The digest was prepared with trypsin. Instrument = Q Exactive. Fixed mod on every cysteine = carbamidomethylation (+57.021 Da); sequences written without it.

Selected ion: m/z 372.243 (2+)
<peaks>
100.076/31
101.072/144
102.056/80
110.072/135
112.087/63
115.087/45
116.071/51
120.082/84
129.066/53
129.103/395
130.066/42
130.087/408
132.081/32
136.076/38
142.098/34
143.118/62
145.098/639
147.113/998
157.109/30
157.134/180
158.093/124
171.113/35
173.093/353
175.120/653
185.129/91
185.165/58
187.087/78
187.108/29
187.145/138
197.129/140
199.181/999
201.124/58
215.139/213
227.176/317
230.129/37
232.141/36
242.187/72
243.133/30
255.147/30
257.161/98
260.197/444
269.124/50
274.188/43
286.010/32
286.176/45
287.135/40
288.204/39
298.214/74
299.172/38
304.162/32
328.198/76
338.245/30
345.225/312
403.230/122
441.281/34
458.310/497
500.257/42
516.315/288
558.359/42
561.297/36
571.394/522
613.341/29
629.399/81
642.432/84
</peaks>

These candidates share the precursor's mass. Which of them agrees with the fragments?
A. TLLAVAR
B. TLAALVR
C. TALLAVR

C (TALLAVR). Matched b and y fragment ions: 4 for A, 6 for B and 8 for C.

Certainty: 99%
Peak identities: 175.120 -> y1, 274.188 -> y2, 345.225 -> y3, 458.310 -> y4, 571.394 -> y5, 642.432 -> y6, 173.093 -> b2, 286.176 -> b3, 157.109 -> y1-H2O, 158.093 -> y1-NH3, 257.161 -> y2-NH3, 328.198 -> y3-NH3, 441.281 -> y4-NH3, 145.098 -> a2, 298.214 -> internal ALL, 112.087 -> imm. R-NH3